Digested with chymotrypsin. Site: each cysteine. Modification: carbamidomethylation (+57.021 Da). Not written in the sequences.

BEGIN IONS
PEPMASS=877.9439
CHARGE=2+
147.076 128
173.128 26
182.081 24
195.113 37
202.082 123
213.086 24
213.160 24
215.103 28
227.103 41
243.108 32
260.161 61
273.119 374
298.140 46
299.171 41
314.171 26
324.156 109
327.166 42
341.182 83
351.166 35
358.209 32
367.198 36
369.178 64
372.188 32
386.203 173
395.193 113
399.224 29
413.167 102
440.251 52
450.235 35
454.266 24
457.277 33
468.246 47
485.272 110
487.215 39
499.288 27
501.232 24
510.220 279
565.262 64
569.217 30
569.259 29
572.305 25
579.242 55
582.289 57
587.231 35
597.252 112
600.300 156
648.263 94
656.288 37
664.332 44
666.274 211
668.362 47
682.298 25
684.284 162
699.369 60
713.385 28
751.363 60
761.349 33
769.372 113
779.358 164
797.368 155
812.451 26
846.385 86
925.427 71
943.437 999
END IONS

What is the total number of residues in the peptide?
17 amino acid residues.

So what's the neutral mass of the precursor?
Multiplying (m/z − 1.00728) by 2 gives a neutral mass of 1753.873 Da.

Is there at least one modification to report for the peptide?
No reportable modification.

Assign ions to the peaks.
| m/z | ion |
|---|---|
| 147.076 | y1 |
| 195.113 | internal-PP |
| 202.082 | b2 |
| 213.160 | internal-LV |
| 215.103 | internal-VD |
| 227.103 | internal-PE |
| 260.161 | y2 |
| 273.119 | b3 |
| 298.140 | internal-PEA |
| 299.171 | internal-NAL |
| 314.171 | internal-VDV |
| 324.156 | internal-PPE |
| 358.209 | a4 |
| 369.178 | b4-NH3 |
| 386.203 | b4 |
| 395.193 | internal-PPEA |
| 399.224 | internal-ALVD |
| 413.167 | internal-PEAD |
| 457.277 | a5 |
| 468.246 | b5-NH3 |
| 485.272 | b5 |
| 510.220 | internal-PPEAD |
| 572.305 | a6 |
| 582.289 | b6-H2O |
| 587.231 | internal-PEADSS |
| 597.252 | internal-PPEADS |
| 600.300 | b6 |
| 699.369 | b7 |
| 812.451 | b8 |
| 846.385 | y8 |
| 925.427 | y9-H2O |
| 943.437 | y9 |

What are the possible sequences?
SNALVDVLPPEADSSIQ
Est. probability: 0.99
Other possibilities: none

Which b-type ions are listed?
b2, b3, b4, b5, b6, b7 and b8.

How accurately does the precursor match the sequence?
Error -0.1 ppm vs. calculated m/z 877.9440.

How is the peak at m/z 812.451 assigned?
Ion b8 is the peak at m/z 812.451: the first 8 residues (SNALVDVL), charge 1+.